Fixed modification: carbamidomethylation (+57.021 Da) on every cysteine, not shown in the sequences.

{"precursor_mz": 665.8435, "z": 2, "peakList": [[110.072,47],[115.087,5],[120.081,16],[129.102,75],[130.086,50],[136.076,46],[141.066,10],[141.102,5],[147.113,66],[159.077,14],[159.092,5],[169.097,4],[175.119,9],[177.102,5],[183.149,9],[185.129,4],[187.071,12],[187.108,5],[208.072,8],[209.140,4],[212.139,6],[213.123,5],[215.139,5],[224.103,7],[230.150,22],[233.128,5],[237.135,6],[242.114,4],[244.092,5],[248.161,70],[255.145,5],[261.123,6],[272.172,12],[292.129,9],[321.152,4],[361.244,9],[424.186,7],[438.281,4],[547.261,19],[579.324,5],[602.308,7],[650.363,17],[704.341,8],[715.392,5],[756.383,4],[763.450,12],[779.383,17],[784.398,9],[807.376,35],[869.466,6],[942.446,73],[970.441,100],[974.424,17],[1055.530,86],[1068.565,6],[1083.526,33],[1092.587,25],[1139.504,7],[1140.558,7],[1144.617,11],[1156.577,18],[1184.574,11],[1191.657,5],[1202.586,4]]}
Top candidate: GEGFRPYYITK
Estimated confidence: 99%
Molecular formula: C63H91N15O17 | Calculated monoisotopic mass: 1329.6717 Da | Precursor mass error: +0.5 ppm | Bond coverage: 7 of 10 | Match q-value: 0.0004 | Neutral mass: 1329.672 Da | Order not fixed by the main ion series: G1-E2, F4-R5, P6-Y7
Fragment assignments:
m/z 147.11: y1
m/z 248.16: y2
m/z 361.24: y3
m/z 1144.62: y9
m/z 187.07: b2
m/z 244.09: b3
m/z 547.26: b5
m/z 807.38: b7
m/z 970.44: b8
m/z 1083.53: b9
m/z 1184.57: b10
m/z 129.10: y1-H2O
m/z 130.09: y1-NH3
m/z 230.15: y2-H2O
m/z 159.08: a2
m/z 779.38: a7
m/z 942.45: a8
m/z 1055.53: a9
m/z 1156.58: a10
m/z 215.14: int(IT)
m/z 233.13: int(PY-CO)
m/z 261.12: int(PY)
m/z 424.19: int(PYY)
m/z 120.08: imm. F
m/z 136.08: imm. Y

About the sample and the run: Species listed for the study: Spodoptera frugiperda and Trichoplusia ni. Sample details: strain: Sf21; material: cells; extract: tryptic peptides, high pH reversed-phase prefractionated; method: MaxQuant Andromeda peak list, HCD FTMS. Enzymatic digestion was performed using trypsin. The software merged each recognised isotope cluster into one peak at charge 1.